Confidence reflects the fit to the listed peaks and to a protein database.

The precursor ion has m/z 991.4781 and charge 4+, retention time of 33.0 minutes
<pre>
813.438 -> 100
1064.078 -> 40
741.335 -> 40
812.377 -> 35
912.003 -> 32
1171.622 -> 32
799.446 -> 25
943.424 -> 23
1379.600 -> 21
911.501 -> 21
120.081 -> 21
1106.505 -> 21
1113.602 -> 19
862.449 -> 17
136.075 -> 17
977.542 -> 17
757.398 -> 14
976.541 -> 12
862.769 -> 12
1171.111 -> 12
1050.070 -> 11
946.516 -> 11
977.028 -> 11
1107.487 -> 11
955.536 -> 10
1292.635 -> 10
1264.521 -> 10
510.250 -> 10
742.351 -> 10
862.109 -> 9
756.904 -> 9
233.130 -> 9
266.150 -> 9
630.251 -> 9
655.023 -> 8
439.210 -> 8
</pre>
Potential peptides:
1. EILRPVNRFEGNSIPVSAFVDNEDGTYMAGSSAYEK - 0.90
Modified residues: none; Formula: C173H264N46O59S; Precursor error: +1.0 ppm; Intensity explained: 70%; Protein match: Pyruvate:ferredoxin oxidoreductase (nifJ, A0A4P9C5U9); Residues: 641-676; Taxon: Eubacterium maltosivorans; Observed mass: 3961.883 Da; Order not shown by the fragments: E1-S13, P15-V16, S17-F19, N22-E23, D24-Y27, G30-S32, Y34-K36
Identified fragments:
m/z 439.210: y3
m/z 510.250: y4
m/z 741.335: y7
m/z 812.377: y8
m/z 943.424: y9
m/z 1379.600: y13
m/z 756.904: b13++
m/z 813.438: b14++
m/z 911.501: b16++
m/z 1064.078: b19++
m/z 1113.602: b20++
m/z 1171.111: b21++
m/z 862.109: b23+++
m/z 946.516: b17-NH3++
m/z 120.081: imm. F
m/z 136.075: imm. Y
m/z 862.449: b23+++ M+1
m/z 912.003: b16++ M+1
m/z 1171.622: b21++ M+1

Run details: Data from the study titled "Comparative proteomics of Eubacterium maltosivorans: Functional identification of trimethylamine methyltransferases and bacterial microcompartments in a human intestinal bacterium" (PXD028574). Taxonomy: Eubacterium maltosivorans. The sample: material: cells; medium: basal medium with 2.5 g/L peptone and 2.5 g/L yeast extract; time: late exponential phase. Peptides were generated by digestion with trypsin. Fragmentation by HCD; spectra measured on Orbitrap Exploris 480.